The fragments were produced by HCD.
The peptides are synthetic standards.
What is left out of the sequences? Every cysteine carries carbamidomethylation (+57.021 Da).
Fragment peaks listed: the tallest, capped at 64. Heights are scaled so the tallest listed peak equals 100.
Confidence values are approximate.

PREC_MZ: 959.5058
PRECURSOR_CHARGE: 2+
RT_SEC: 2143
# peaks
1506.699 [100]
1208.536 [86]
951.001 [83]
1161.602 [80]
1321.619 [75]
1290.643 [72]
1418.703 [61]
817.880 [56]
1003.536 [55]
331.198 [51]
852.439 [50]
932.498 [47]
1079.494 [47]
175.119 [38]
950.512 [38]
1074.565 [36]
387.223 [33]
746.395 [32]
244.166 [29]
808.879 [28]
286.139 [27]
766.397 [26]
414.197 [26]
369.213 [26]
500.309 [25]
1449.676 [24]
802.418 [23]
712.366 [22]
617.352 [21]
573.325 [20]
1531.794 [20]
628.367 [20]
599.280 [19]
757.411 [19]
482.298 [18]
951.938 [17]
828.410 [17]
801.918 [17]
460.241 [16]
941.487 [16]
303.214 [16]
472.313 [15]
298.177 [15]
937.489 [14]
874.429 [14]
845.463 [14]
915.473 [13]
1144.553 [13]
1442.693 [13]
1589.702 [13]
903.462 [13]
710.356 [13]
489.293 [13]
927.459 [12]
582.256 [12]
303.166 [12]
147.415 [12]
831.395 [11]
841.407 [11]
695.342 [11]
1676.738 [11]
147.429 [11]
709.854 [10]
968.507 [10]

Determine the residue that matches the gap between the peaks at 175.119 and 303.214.
Spacing 128.095 -> lysine (K), residue mass 128.095.

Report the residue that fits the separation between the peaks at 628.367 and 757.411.
The residue matching the gap of 129.044 is glutamate (E), residue mass 129.043.

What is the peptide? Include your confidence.
LTTALQESAASVEQWKR (very high, 99%)

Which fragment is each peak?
[(175.119, "y1"), (298.177, "b3-H2O"), (303.214, "y2"), (369.213, "b4-H2O"), (387.223, "b4"), (472.313, "a5"), (482.298, "b5-H2O"), (489.293, "y3"), (500.309, "b5"), (617.352, "y4"), (628.367, "b6"), (709.854, "y12++"), (710.356, "y12++ 13C"), (746.395, "y5"), (757.411, "b7"), (766.397, "y13++"), (801.918, "y14++"), (802.418, "y14++ 13C"), (845.463, "y6"), (852.439, "y15++"), (915.473, "b9"), (932.498, "y7"), (968.507, "b10-H2O"), (1003.536, "y8"), (1074.565, "y9"), (1161.602, "y10"), (1290.643, "y11"), (1418.703, "y12"), (1531.794, "y13")]

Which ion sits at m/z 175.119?
The peak at m/z 175.119 is y1: the last residue (R), charge 1+.

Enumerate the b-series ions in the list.
b4, b5, b6, b7 and b9.

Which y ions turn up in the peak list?
y1, y2, y3, y4, y5, y6, y7, y8, y9, y10, y11, y12, y13, y14 and y15.

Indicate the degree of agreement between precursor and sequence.
The calculated m/z equals 959.5051; accordingly, the error equals +0.8 ppm.